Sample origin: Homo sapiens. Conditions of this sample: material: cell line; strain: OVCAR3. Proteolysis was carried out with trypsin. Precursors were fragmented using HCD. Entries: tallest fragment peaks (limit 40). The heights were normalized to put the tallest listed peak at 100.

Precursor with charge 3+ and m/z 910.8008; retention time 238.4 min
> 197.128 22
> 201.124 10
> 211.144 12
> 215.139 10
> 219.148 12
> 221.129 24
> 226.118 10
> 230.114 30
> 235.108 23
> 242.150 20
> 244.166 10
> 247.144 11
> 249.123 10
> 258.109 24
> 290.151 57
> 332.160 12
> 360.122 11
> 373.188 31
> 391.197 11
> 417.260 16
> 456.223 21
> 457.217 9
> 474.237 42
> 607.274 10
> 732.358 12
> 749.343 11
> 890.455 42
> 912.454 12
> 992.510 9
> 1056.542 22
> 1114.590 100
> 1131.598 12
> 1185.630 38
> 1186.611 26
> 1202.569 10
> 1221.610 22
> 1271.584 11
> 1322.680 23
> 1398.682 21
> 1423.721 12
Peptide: (+43.01)-VFTTQELVQAFTHAPATLEADRGGK
Confidence: good, 90%
Mods: carbamylation on the N-terminus | Calculated mass: 2729.3773 Da | Mass error: +1.2 ppm | Matched intensity: 58% | Bonds covered: 9 of 24 | Order taken from the database: V1-F2, T4-E6, L7-F11, P15-L18, E19-D21, R22-K25
Identified fragments:
y11 1114.590
b2 290.151
b4-H2O 474.237
y12 1185.630
b3-H2O 373.188
internal TQ 230.114
internal QE 258.109
internal FT-CO 221.129
y13 1322.680
internal TL-H2O 197.128
y4 417.260
y14 1423.721
y7 732.358
b3 391.197
b6 749.343
internal TL 215.139
internal FT 249.123
internal AFTH 457.217